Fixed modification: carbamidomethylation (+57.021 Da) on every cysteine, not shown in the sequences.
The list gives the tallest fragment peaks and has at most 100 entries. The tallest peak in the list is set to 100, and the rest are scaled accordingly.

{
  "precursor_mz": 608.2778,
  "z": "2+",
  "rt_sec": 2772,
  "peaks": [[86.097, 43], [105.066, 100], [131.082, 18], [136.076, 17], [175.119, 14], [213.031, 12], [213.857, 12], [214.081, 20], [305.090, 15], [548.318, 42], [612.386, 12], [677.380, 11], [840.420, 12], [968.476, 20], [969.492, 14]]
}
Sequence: SCGAYEPYLR - high
Calculated monoisotopic mass: 1214.5390 Da
Precursor error: +1.7 ppm
Share of listed intensity explained: 45%
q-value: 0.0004
Fragment matches:
imm L/I: 86.097
imm Y: 136.076
y1: 175.119
b3: 305.090
y4: 548.318
y6: 840.420
y8: 968.476

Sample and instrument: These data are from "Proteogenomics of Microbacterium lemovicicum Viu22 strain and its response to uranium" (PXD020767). Sample species: Microbacterium sp. LEw-1055. The sample: strain: Viu22. The peptides result from digestion with trypsin. The spectra were recorded on Q Exactive HF.